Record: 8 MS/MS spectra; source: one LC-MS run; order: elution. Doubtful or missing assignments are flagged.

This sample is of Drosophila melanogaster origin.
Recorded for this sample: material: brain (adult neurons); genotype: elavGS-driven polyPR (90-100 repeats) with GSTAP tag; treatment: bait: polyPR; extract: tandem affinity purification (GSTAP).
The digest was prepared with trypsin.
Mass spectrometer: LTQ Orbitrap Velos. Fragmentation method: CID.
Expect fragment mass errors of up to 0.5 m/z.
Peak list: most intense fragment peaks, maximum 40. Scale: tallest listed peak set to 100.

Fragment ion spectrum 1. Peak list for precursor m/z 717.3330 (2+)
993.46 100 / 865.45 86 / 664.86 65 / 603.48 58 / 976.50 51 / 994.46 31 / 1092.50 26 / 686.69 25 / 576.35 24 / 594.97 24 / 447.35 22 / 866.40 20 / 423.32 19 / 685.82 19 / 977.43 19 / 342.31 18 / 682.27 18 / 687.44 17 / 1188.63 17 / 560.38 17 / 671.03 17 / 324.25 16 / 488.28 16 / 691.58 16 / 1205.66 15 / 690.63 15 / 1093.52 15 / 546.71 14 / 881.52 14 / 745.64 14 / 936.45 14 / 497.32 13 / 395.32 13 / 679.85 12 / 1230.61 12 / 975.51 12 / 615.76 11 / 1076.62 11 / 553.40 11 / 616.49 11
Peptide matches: {"EVLVQC(cam)EED(cam)QK": "55%", "EVLVQC(cam)EEDQK(cam)": "10%", "EVLVQC(cam)EE(cam)DQK": "10%"}
The fragments leave the site open.
Peak identities, assuming the first: [(324.25, "b3-H2O"), (342.31, "b3"), (423.32, "b4-H2O"), (447.35, "y3"), (497.32, "y7++"), (576.35, "y4"), (603.48, "y9++"), (687.44, "y5-H2O"), (865.45, "y6"), (866.40, "y6 isotope"), (975.51, "y7-H2O"), (976.50, "y7-NH3"), (977.43, "y7-NH3 isotope"), (993.46, "y7"), (994.46, "y7 isotope"), (1092.50, "y8"), (1093.52, "y8 isotope"), (1188.63, "y9-NH3"), (1205.66, "y9")]

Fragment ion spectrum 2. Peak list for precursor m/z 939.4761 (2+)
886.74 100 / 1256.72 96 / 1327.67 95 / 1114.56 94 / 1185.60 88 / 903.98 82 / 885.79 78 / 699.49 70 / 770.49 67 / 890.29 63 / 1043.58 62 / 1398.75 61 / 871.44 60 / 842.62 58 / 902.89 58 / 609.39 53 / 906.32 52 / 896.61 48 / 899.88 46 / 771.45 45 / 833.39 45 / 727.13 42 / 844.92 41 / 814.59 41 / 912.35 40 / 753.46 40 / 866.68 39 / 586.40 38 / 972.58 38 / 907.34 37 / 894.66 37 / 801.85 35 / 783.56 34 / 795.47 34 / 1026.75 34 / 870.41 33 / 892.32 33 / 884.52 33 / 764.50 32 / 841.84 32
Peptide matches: {"(cam)-LKEEAAATTAAAAAATTTSA": "75%"}
Peak identities: [(699.49, "b6"), (764.50, "y9"), (770.49, "b7"), (871.44, "b8"), (906.32, "y11"), (907.34, "y11 isotope"), (972.58, "b9"), (1043.58, "b10"), (1114.56, "b11"), (1185.60, "b12"), (1256.72, "b13"), (1327.67, "b14"), (1398.75, "b15")]

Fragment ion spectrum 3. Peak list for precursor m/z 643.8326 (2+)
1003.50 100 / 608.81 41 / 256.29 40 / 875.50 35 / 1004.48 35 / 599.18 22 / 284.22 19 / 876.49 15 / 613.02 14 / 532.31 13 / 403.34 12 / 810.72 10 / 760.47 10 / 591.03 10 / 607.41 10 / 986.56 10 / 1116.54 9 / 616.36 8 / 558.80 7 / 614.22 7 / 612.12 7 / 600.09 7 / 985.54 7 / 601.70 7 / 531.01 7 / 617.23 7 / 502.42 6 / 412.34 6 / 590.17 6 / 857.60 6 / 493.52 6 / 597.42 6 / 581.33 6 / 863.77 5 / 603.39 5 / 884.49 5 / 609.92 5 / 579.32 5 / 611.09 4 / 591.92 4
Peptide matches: {"(cam)-LLQDDLEVER": "70%"}
Peak identities: [(256.29, "a2"), (284.22, "b2"), (403.34, "y3"), (412.34, "b3"), (502.42, "y8++"), (532.31, "y4"), (558.80, "y9++"), (760.47, "y6"), (875.50, "y7"), (876.49, "y7 isotope"), (884.49, "b7"), (985.54, "y8-H2O"), (986.56, "y8-NH3"), (1003.50, "y8"), (1004.48, "y8 isotope"), (1116.54, "y9")]

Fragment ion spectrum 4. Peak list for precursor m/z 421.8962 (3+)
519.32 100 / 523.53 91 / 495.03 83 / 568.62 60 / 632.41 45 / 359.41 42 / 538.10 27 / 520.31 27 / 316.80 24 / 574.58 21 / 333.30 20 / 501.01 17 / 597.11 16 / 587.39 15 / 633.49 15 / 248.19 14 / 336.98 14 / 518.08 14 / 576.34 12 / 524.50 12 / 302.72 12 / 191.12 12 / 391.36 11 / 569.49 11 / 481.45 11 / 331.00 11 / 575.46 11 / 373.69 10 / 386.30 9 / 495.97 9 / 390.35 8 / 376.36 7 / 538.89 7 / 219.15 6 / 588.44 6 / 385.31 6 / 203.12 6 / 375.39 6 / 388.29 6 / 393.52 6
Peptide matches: {"AFD(cam)KIIGEWK": "55%", "AFDK(cam)IIGEWK": "5%", "(cam)-AFDKIIGEWK": "5%"}
The fragments leave the site open.
Peak identities, assuming the first: [(191.12, "a2"), (219.15, "b2"), (316.80, "y5++ or b5++"), (333.30, "y2"), (373.69, "y6++ or b6++"), (391.36, "b3"), (519.32, "y4 or b4"), (523.53, "y8++"), (597.11, "y9++"), (632.41, "y5 or b5")]

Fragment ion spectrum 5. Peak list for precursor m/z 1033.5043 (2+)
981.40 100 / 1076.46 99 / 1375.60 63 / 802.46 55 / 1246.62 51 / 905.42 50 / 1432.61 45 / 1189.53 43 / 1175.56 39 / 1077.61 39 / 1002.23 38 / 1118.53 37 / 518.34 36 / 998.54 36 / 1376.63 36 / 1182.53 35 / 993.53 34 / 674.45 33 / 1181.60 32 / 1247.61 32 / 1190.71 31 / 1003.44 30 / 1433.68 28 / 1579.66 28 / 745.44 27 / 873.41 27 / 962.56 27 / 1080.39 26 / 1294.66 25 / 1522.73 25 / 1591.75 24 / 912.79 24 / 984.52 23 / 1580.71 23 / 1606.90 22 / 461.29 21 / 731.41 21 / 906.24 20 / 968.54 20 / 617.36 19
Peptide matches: no reliable match

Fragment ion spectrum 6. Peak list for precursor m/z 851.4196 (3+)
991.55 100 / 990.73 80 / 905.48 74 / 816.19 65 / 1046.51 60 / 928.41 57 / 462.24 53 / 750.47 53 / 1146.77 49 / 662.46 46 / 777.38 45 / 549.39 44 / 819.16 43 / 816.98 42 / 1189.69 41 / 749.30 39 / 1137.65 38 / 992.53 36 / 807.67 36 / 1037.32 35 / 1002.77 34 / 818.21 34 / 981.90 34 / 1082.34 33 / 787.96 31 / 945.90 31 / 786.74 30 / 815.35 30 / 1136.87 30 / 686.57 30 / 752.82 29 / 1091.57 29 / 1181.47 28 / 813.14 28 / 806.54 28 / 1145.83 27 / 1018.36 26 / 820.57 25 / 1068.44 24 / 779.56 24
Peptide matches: {"(cam)-ATSTGPGTADVNIEYIQDLSSLSR": "25%", "ATSTGPGTAD(cam)VNIEYIQDLSSLSR": "10%", "ATSTGPGTADVNIE(cam)YIQDLSSLSR": "5%"}
The fragments leave the site open.
Peak identities, assuming the first: [(462.24, "y4"), (549.39, "y5"), (662.46, "y6"), (686.57, "b14++"), (777.38, "y7"), (815.35, "b16-H2O++"), (819.16, "y14++"), (905.48, "y8"), (945.90, "b18++"), (1002.77, "b19++"), (1018.36, "y9"), (1068.44, "y20++"), (1145.83, "b22++"), (1189.69, "b23++")]

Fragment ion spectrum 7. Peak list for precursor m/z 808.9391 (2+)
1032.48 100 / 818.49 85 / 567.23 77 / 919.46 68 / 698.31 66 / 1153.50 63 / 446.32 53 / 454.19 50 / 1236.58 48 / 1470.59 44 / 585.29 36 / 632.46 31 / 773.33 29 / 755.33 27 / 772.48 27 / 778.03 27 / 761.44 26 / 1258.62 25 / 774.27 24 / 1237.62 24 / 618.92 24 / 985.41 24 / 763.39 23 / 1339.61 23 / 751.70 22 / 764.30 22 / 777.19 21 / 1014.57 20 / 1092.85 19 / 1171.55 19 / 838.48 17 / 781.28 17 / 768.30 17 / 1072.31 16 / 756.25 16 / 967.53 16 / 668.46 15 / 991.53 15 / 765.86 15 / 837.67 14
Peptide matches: {"(fo)-IDQSILTGESVSVIK": "90%"}
Calculated mass: 1615.8669 Da; Mass error: -2.0 ppm; Intensity explained: 61%; Cleavages seen: 7 of 14; Protein's organism: Drosophila melanogaster
Peak identities: [(446.32, "y4"), (454.19, "b4-H2O"), (567.23, "b5-H2O"), (585.29, "b5"), (632.46, "y6"), (698.31, "b6"), (761.44, "y7"), (818.49, "y8"), (838.48, "b8-H2O"), (919.46, "y9"), (967.53, "b9-H2O"), (985.41, "b9"), (1014.57, "y10-H2O"), (1032.48, "y10"), (1153.50, "b11-H2O"), (1171.55, "b11"), (1258.62, "b12"), (1339.61, "b13-H2O")]

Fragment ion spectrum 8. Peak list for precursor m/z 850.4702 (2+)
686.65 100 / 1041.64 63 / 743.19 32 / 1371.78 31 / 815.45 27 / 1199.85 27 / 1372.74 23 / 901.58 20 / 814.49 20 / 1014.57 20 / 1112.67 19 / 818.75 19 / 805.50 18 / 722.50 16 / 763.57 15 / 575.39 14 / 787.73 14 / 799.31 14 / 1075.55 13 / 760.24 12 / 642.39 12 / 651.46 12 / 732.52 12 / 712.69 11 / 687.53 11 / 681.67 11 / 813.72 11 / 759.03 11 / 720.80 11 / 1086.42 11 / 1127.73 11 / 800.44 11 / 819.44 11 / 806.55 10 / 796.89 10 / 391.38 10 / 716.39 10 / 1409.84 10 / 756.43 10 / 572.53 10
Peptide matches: {"TNIPFLLNVLE(cam)NQK": "70%"}
Peak identities: [(575.39, "y4"), (686.65, "y11++ or b6"), (743.19, "y12++"), (787.73, "y6"), (901.58, "y7"), (1014.57, "y8"), (1127.73, "y9"), (1371.78, "y11"), (1372.74, "y11 isotope")]